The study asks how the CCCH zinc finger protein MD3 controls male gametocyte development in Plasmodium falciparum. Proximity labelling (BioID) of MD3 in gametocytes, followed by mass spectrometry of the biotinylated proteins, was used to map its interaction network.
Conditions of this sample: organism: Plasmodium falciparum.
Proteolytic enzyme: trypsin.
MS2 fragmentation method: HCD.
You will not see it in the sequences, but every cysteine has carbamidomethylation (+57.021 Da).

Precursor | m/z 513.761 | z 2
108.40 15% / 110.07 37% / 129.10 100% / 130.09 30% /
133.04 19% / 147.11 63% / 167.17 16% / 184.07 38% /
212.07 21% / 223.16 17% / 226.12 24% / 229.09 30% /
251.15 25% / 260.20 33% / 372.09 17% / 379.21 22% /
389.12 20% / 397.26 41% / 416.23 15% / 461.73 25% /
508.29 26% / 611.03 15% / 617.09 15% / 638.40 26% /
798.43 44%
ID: NNCLQHIK, 99%
Modified residues: only the fixed ones | Molecular formula: C42H71N15O13S | Share of listed intensity explained: 76% | Cleavages seen: 5 of 7 | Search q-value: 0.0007 | Measured neutral mass: 1025.507 Da | Order not shown by the fragments: L4-Q5
Fragment annotation: 129.10 is y1-H2O, 147.11 is y1, 798.43 is y6, 397.26 is y3, 110.07 is immonium H, 260.20 is y2, 229.09 is b2, 130.09 is y1-NH3, 638.40 is y5, 508.29 is y4-NH3, 251.15 is HI internal, 379.21 is LQH internal, 212.07 is b2-NH3, 389.12 is b3, 133.04 is immonium C(cam), 223.16 is HI-CO internal